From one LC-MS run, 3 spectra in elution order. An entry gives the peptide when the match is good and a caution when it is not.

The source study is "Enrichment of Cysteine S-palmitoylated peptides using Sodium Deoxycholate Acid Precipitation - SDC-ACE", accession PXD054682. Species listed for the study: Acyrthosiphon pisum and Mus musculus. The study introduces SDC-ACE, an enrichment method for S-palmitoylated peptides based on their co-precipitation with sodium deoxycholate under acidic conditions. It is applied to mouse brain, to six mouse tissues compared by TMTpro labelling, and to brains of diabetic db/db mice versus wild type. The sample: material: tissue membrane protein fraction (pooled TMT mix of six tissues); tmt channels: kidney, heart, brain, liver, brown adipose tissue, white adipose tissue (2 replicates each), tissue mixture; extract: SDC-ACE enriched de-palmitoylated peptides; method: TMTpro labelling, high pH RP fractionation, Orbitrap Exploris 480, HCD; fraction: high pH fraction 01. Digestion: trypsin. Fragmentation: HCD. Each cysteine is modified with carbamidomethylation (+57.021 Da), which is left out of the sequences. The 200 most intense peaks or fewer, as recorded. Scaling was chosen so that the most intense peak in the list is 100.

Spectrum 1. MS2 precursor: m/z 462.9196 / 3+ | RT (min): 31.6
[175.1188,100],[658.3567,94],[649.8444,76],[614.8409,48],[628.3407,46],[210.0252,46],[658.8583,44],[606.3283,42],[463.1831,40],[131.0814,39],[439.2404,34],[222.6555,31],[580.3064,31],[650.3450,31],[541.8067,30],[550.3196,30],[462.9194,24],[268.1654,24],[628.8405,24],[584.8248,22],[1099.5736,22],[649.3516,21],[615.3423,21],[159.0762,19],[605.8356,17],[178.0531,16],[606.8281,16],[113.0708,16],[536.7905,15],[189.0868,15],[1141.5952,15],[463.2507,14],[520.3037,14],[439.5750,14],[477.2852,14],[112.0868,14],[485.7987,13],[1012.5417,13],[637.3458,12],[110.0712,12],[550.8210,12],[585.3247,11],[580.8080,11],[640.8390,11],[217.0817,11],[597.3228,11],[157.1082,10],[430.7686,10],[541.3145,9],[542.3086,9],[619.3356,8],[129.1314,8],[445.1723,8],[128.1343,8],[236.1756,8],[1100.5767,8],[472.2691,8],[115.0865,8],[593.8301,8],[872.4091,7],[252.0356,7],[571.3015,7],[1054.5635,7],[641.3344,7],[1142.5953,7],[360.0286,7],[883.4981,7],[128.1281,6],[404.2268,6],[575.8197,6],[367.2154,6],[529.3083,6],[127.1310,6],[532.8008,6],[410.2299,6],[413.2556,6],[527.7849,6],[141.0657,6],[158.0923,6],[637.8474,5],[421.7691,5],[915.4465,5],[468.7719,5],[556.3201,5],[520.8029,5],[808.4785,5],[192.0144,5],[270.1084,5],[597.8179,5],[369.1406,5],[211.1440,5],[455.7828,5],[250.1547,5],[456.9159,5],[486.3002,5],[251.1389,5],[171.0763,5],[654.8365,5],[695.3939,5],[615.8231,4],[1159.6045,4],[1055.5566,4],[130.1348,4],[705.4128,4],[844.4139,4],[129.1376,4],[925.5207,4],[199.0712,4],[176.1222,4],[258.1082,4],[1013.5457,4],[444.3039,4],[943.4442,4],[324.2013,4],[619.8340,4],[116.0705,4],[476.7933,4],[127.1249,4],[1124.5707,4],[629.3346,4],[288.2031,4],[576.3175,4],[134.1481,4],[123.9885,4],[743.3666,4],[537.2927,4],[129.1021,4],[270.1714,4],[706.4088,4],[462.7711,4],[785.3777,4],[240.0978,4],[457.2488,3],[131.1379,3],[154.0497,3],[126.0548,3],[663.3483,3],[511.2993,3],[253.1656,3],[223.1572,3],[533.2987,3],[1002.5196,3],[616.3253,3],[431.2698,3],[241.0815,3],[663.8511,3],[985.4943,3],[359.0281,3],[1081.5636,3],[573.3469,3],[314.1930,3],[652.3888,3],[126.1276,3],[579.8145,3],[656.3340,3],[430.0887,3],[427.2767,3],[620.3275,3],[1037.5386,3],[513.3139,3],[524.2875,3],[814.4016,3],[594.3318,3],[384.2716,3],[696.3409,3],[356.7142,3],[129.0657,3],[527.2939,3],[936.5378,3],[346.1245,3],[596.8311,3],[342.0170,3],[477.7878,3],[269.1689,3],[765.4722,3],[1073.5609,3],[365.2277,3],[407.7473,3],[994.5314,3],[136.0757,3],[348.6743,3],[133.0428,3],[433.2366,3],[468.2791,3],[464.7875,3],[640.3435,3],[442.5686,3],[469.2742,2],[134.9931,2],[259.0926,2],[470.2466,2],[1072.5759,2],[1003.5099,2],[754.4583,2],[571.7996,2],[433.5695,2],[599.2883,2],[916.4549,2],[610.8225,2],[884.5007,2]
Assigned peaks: {"175.1188": "y1 +R", "288.2031": "y2 +L", "444.3039": "y3 +R", "222.6555": "y3^2+", "573.3469": "y4 +E", "1072.5759": "y9", "536.7905": "y9^2+", "614.8409": "y10^2+ +R", "410.2299": "y10^3+", "159.0762": "b2 +TG", "158.0923": "b3^2+ +R", "814.4016": "b8", "943.4442": "b9 +E", "157.1082": "y1-H2O", "427.2767": "y3-NH3", "556.3201": "y4-NH3", "1054.5635": "y9-H2O", "527.7849": "y9-H2O^2+", "605.8356": "y10-H2O^2+", "606.3283": "y10-NH3^2+", "141.0657": "b2-H2O", "131.0814": "a2", "456.9159": "precursor-H2O^3+", "462.9194": "precursor^3+", "110.0712": "imm. H", "112.0868": "imm. R-NH3", "176.1222": "y1 isotope", "223.1572": "y3^2+ isotope", "457.2488": "precursor-H2O^3+ isotope", "463.2507": "precursor^3+ isotope", "537.2927": "y9^2+ isotope", "606.8281": "y10-NH3^2+ isotope", "615.3423": "y10^2+ isotope"}
Rank 1: TGRAHGPHERLR, 0.25; else something else, 0.75

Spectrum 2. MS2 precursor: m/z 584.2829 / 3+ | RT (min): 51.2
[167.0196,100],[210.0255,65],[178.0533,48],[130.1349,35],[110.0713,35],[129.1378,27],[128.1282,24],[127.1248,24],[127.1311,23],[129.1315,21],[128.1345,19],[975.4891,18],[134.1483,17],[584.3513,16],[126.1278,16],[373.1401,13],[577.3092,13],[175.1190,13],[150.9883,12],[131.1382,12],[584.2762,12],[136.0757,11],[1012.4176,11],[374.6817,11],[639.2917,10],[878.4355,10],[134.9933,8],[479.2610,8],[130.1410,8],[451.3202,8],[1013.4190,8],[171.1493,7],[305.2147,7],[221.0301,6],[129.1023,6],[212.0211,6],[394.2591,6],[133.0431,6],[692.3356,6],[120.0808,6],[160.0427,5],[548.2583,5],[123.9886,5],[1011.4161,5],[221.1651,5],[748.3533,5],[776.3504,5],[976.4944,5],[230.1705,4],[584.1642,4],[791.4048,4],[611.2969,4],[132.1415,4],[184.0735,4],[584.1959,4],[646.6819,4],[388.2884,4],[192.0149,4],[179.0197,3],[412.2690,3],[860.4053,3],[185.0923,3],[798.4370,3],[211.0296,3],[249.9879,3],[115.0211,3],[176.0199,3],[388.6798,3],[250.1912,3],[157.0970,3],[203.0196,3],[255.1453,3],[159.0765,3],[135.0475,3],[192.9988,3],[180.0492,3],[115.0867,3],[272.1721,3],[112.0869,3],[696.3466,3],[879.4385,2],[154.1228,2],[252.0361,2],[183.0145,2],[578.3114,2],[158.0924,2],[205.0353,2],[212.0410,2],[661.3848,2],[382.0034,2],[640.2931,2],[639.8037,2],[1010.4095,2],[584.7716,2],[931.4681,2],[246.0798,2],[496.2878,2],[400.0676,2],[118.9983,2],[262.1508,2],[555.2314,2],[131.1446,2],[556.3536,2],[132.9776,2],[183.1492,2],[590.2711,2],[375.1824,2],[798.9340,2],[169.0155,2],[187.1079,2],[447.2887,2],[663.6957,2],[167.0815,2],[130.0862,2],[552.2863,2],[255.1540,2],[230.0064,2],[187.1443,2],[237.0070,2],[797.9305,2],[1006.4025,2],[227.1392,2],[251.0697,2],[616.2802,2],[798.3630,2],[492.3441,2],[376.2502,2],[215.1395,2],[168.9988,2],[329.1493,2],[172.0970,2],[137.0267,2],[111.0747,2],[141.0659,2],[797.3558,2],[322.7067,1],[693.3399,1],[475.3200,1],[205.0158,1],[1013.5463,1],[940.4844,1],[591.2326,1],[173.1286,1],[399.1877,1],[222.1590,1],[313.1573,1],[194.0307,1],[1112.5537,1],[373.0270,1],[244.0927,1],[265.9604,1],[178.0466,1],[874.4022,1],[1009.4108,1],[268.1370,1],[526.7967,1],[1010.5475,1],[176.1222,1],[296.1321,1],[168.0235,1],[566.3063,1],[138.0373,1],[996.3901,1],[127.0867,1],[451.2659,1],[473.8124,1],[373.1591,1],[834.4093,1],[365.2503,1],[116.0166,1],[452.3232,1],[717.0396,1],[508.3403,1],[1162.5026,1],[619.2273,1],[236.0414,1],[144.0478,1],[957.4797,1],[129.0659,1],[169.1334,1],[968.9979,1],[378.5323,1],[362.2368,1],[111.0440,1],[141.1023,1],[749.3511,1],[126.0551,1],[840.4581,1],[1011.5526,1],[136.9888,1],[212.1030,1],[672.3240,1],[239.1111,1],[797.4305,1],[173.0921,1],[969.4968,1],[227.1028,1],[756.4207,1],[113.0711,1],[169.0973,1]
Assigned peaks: none made
Rank 1: unassigned

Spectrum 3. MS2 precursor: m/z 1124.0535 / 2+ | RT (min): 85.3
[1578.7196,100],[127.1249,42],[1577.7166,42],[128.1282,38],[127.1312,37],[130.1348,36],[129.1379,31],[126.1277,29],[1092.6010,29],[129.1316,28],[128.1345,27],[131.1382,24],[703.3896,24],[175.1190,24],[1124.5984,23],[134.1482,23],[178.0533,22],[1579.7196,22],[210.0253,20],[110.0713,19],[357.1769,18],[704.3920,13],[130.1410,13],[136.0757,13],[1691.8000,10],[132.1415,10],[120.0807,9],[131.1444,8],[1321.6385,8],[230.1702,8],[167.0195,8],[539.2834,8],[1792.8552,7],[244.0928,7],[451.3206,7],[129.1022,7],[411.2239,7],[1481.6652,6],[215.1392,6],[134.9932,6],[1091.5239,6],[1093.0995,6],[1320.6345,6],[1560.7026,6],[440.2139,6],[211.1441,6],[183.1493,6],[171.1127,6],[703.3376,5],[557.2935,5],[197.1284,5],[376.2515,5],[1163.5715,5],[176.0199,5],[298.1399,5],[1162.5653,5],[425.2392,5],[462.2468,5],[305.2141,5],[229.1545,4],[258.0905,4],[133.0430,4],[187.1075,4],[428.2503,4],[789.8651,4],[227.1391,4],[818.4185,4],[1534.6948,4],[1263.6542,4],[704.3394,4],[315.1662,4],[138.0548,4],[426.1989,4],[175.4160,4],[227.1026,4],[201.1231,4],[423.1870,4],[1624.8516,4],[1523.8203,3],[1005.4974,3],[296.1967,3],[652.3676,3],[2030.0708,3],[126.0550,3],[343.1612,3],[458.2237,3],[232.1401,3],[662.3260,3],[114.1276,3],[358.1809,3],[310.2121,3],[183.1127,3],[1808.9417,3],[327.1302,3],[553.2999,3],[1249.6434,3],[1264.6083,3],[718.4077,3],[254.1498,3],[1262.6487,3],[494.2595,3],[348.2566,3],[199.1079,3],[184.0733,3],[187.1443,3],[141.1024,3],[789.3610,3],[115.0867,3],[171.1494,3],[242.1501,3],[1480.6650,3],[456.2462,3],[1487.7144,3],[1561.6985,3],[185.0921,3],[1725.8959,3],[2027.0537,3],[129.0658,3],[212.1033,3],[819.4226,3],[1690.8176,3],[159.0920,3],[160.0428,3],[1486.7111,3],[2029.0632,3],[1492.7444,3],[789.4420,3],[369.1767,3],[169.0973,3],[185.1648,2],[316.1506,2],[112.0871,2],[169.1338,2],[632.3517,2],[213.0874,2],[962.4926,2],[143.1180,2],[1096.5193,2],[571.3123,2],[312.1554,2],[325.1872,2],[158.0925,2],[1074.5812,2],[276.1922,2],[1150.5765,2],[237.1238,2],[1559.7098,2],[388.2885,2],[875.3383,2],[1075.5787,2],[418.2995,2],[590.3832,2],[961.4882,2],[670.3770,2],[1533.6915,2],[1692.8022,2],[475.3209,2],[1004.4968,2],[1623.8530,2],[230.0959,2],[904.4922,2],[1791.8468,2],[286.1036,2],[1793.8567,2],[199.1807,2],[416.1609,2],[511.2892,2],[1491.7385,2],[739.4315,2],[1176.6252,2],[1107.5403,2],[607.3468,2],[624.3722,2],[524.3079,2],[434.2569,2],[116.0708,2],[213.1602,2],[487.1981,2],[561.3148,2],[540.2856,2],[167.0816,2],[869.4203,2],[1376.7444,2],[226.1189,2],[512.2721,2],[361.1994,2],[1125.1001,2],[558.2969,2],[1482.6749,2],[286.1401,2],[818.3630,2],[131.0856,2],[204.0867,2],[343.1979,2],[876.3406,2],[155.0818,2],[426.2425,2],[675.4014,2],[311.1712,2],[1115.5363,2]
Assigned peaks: {"175.1190": "y1 +R", "361.1994": "y2 +W", "462.2468": "y3 +T", "561.3148": "y4 +V", "632.3517": "y5 +A", "703.3896": "y6 +A", "818.4185": "y7 +D", "1004.4968": "y8 +W", "1091.5239": "y9 +S", "1162.5653": "y10 +A", "1320.6345": "y12 +GT", "1480.6650": "y13 +C", "1577.7166": "y14 +P", "789.3610": "y14^2+", "1791.8468": "y16 +TL", "171.1127": "b2 +LG", "242.1501": "b3 +A", "357.1769": "b4 +D", "456.2462": "b5 +V", "557.2935": "b6 +T", "670.3770": "b7 +L", "158.0925": "y1-NH3", "1559.7098": "y14-H2O", "1560.7026": "y14-NH3", "539.2834": "b6-H2O", "652.3676": "b7-H2O", "143.1180": "a2", "428.2503": "a5", "1115.5363": "precursor-NH3^2+", "112.0871": "imm. R-NH3", "133.0430": "imm. C(cam)", "159.0920": "imm. W", "358.1809": "b4 isotope", "540.2856": "b6-H2O isotope", "558.2969": "b6 isotope", "704.3920": "y6 isotope", "789.8651": "y14^2+ isotope", "819.4226": "y7 isotope", "1163.5715": "y10 isotope", "1321.6385": "y12 isotope", "1561.6985": "y14-NH3 isotope"}
Rank 1: LGADVTLPCGTASWDAAVTWR, 0.90